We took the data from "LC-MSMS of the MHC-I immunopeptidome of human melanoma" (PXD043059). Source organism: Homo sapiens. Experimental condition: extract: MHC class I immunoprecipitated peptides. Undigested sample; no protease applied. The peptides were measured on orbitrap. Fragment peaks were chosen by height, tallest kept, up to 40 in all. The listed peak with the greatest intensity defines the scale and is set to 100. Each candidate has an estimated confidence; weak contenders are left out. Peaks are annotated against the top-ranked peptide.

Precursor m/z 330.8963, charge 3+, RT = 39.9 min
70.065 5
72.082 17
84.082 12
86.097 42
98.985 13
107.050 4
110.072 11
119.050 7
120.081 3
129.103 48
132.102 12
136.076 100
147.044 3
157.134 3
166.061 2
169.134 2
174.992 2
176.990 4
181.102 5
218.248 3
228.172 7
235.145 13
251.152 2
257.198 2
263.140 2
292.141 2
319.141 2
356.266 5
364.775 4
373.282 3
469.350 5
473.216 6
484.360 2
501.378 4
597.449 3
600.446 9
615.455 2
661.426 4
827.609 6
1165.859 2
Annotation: Imm-V at 72.08, Imm-K-NH3 at 84.08, Imm-L/I at 86.10, y1 at 132.10, Imm-Y at 136.08, internal VK at 228.17, a2 at 235.15, internal KK at 257.20, b2 at 263.14, internal KVK at 356.27, y6^2+ at 364.78, y3 at 373.28, internal VKKI at 469.35, internal KVKK at 484.36, y4 at 501.38, y5 at 600.45, y7 at 827.61
Sequences that fit:
1. YVKVKKIL | confident, 99%
Molecular formula: C49H87N11O10; Mass error: +3.4 ppm; Explained intensity: 64%; Backbone bonds with an ion: 6 of 7; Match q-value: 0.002; Source protein: Inactive serine/threonine-protein kinase TEX14 (TEX14, Q8IWB6); Protein's organism: Homo sapiens; Measured neutral mass: 989.667 Da; Stretches of unproven order: K6-I7